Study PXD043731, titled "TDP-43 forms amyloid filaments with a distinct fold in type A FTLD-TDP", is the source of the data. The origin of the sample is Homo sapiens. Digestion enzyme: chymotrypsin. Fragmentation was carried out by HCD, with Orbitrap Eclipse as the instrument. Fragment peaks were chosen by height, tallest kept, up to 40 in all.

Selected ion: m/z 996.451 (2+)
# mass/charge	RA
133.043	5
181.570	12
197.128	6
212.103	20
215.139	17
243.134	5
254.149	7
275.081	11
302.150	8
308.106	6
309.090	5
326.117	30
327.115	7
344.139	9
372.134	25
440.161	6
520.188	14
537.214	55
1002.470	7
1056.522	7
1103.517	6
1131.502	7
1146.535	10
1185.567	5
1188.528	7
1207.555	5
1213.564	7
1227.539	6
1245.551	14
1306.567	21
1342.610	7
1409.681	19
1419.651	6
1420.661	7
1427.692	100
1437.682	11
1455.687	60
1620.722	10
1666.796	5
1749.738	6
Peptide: EIESNIC(+57.02)REGGPLPNC(+57.02)F (high)
PTMs: carbamidomethylation on C7 and carbamidomethylation on C16
Elemental formula: C83H130N24O29S2
Bond coverage: 13 of 16
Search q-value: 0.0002
Protein match: A-kinase anchor protein 10, mitochondrial (AKAP10, O43572)
Protein positions: 460-476
Organism: Homo sapiens
Neutral mass: 1990.887 Da
Order not shown by the fragments: E1-I2, S4-N5, C16-F17
Fragment annotation: 133.043 C(cam) immonium, 212.103 internal-PN, 215.139 a2, 243.134 b2, 275.081 internal-NC(+57.02), 308.106 y2-H2O, 326.117 y2, 372.134 internal-PNC(+57.02), 440.161 y3, 520.188 y4-NH3, 537.214 y4, 1002.470 b8, 1103.517 a9, 1131.502 b9, 1146.535 y10, 1188.528 b10, 1227.539 b11-H2O, 1245.551 b11, 1306.567 y11, 1342.610 b12, 1419.651 y12, 1420.661 y12 M+1, 1427.692 a13, 1437.682 b13-H2O, 1455.687 b13, 1620.722 y14, 1666.796 b15